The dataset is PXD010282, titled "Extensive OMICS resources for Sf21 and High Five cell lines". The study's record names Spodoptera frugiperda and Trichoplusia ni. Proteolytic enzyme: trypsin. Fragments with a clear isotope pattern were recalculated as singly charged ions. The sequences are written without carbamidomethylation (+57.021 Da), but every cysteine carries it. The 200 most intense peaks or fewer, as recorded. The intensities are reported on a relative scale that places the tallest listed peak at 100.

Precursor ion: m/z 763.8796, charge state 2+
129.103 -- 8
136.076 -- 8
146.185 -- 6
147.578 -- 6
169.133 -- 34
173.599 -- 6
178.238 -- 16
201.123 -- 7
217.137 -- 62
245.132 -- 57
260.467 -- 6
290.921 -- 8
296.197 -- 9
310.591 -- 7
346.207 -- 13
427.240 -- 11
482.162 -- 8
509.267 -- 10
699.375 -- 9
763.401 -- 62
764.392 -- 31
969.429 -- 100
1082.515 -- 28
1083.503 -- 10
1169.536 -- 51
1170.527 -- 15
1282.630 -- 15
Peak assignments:
* 346.207 = y3
* 509.267 = y4
* 969.429 = y9
* 1082.515 = y10
* 1169.536 = y11
* 1282.630 = y12
* 245.132 = b2
* 129.103 = y1-H2O
* 427.240 = b4-H2O
* 217.137 = a2
* 201.123 = internal-LS
* 136.076 = immonium Y
Peptide candidates:
1. LMLSLGNDSSYAQK [90%]
Molecular formula: C65H107N17O23S
Theoretical neutral mass: 1525.7446 Da
Organism: Trichoplusia ni
Measured neutral mass: 1525.745 Da